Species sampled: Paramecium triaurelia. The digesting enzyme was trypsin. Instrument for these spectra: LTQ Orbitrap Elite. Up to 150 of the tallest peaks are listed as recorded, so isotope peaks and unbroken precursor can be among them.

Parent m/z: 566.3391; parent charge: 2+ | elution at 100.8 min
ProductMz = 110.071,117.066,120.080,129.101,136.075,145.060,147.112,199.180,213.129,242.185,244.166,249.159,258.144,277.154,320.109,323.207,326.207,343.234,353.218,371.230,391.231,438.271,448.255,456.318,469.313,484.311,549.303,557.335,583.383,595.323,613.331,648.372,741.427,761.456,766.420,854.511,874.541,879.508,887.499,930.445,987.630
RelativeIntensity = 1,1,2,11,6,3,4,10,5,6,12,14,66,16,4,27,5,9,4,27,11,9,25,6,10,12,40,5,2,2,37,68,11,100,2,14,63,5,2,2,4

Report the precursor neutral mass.
With 1.00728 as the proton mass, (m/z − 1.00728) × 2 = 1130.664 Da.

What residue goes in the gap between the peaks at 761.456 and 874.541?
Observed 113.085, residue mass 113.084, matched to leucine or isoleucine (L/I).

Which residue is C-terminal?
Lysine (K)

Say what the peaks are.
a_2 at 117.066, Imm-F at 120.080, y_1-H2O at 129.101, b_2 at 145.060, y_1 at 147.112, b_3 at 258.144, y_2-NH3 at 277.154, a_4 at 343.234, b_4-H2O at 353.218, b_4 at 371.230, y_3 at 391.231, y_4 at 448.255, a_5 at 456.318, b_5 at 484.311, y_5 at 549.303, prec-H2O^2 at 557.335, b_6 at 583.383, y_6 at 648.372, y_7 at 761.456, y_8 at 874.541, y_9 at 987.630

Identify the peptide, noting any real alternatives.
SGLLLVTGPFK
Confidence in the match: 0.90

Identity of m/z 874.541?
The identity of the m/z 874.541 peak is y_8: the last 8 residues (LLVTGPFK), charge 1+.